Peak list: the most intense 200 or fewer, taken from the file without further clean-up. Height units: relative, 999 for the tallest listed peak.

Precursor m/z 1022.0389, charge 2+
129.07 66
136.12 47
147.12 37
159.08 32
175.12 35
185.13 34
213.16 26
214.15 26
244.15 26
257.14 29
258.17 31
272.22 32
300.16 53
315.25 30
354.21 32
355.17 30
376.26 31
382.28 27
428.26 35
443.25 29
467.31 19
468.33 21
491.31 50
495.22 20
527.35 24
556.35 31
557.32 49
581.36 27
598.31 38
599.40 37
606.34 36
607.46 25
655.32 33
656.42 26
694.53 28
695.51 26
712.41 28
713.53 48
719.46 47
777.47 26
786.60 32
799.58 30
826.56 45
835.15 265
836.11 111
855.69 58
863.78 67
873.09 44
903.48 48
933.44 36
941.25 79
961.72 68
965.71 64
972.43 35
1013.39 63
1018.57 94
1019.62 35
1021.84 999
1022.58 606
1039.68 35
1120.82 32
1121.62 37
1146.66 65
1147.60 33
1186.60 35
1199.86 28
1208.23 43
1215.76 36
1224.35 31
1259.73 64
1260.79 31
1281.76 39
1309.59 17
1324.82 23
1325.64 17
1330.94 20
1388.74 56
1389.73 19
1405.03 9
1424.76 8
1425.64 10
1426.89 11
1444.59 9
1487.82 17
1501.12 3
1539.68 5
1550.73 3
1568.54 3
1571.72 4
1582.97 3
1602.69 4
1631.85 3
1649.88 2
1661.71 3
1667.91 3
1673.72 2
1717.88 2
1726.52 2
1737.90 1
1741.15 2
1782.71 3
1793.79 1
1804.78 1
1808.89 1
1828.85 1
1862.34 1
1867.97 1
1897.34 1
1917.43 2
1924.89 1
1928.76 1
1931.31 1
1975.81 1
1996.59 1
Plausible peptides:
1. LWQQVELKDAILDDSAAK: 0.99
Chemical formula: C91H147N23O30 | Monoisotopic mass: 2042.0684 Da | Precursor mass error: -2.5 ppm | Explained intensity: 23% | Neutral mass: 2042.063 Da | Residues the ladder does not order: A10-I11, S15-A17
Explained peaks: [(147.12, "y_1+"), (376.26, "y_4+"), (491.31, "y_5+"), (606.34, "y_6+"), (719.46, "y_7+"), (903.48, "y_9+"), (1018.57, "y_10+"), (1146.66, "y_11+"), (1259.73, "y_12+"), (1388.74, "y_13+"), (1487.82, "y_14+"), (965.71, "y_17++"), (300.16, "b_2+"), (428.26, "b_3+"), (556.35, "b_4+"), (655.32, "b_5+"), (1324.82, "b_11+"), (1667.91, "b_14+"), (129.07, "y_1-H2O+"), (799.58, "y_15-H2O++"), (1649.88, "b_14-H2O+"), (1737.90, "b_15-NH3+"), (1013.39, "prec-H2O++"), (159.08, "imm. W"), (1019.62, "y_10+ isotope"), (1147.60, "y_11+ isotope"), (1260.79, "y_12+ isotope"), (1325.64, "b_11+ isotope"), (1389.73, "y_13+ isotope")]

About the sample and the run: Species sampled: Mus musculus. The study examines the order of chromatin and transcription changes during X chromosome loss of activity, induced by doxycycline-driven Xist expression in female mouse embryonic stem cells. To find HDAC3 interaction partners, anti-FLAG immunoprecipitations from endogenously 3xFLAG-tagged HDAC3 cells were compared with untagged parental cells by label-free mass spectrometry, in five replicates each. Conditions of this sample: strain: TX1072 female embryonic stem cell line or derived clone; material: embryonic stem cell nuclear extract; extract: anti-FLAG immunoprecipitation, on-bead digest. Digestion enzyme: trypsin. For these measurements the instrument was Orbitrap Fusion and fragmentation was done by HCD. Low-resolution MS/MS; allow 0.5 m/z on fragment masses.